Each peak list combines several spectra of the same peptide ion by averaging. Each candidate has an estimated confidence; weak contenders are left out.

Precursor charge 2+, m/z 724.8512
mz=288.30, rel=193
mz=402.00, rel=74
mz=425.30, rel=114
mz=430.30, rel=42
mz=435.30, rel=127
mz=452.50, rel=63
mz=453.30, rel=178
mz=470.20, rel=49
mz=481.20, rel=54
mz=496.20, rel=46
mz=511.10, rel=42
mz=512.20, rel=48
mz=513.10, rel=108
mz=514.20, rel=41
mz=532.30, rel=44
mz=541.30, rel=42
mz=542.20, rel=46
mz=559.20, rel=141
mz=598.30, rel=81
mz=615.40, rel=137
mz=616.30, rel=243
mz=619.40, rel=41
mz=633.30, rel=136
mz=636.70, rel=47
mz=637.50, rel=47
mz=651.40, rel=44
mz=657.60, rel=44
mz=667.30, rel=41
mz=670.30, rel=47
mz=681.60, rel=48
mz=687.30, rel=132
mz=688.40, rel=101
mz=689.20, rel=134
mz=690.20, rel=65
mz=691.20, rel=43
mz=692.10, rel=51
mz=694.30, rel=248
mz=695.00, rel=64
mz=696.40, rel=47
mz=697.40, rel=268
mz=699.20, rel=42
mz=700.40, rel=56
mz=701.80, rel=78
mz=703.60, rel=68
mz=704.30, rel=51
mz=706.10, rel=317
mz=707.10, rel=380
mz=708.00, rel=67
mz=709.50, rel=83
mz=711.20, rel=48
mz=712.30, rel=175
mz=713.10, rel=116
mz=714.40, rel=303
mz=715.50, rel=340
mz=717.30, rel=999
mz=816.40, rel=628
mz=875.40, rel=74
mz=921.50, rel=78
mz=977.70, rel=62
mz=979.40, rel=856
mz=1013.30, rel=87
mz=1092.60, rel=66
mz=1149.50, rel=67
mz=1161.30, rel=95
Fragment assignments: 288.30 = y2 +LR | 717.30 = y6 | 816.40 = y7 +V | 979.40 = y8 +Y | 1092.60 = y9 +L | 1149.50 = y10 +G | 696.40 = y13++ +GAN | 470.20 = b6 | 633.30 = b7 +Y | 687.30 = y13-H2O++ | 453.30 = b6-NH3 | 616.30 = b7-NH3 | 714.40 = b8-H2O | 715.50 = p-H2O++
Potential peptides: {"GGANGLYVPNCDLR": "firm, 99%"}
Mods: none; Monoisotopic mass: 1447.6878 Da; Share of listed intensity explained: 49%; Cleavages seen: 7 of 13

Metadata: The origin of the sample is Rattus norvegicus. These are CID spectra. Fragment masses are of low resolution, good to about 0.5 m/z.